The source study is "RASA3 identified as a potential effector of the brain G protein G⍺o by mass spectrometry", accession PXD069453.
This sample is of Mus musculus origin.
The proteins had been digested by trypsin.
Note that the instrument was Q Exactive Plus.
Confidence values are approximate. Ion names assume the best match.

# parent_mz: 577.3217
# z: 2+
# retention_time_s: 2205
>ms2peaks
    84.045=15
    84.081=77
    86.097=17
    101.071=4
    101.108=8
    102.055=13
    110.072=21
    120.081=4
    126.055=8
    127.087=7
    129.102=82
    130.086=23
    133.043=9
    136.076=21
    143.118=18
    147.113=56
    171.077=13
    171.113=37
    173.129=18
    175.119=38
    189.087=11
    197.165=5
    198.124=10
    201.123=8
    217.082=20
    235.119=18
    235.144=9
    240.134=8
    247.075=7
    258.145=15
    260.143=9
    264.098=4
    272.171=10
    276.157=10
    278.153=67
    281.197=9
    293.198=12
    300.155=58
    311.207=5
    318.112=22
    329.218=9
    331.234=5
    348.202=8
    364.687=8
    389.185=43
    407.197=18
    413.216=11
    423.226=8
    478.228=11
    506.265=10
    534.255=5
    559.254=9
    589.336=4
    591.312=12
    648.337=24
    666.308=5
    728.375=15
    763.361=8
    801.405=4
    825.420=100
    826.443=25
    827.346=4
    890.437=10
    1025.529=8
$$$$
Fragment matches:
* 175.119 = y1 +R
* 478.228 = y4 +TSD
* 591.312 = y5 +I
* 728.375 = y6 +H
* 364.687 = y6(2+)
* 825.420 = y7 +P
* 413.216 = y7(2+)
* 1025.529 = y9 +SI
* 329.218 = b3 +KSI
* 198.124 = b2-18
* 311.207 = b3-18
* 101.108 = a1
* 348.202 = internal IPH
* 84.081 = K-17 immonium
* 86.097 = L/I immonium
* 110.072 = H immonium
Hits:
- KSIPHITSDR | 99%
Precursor mass error: +3.2 ppm
Intensity explained: 31%
Bonds covered: 6 of 9
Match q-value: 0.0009
Organism: Mus musculus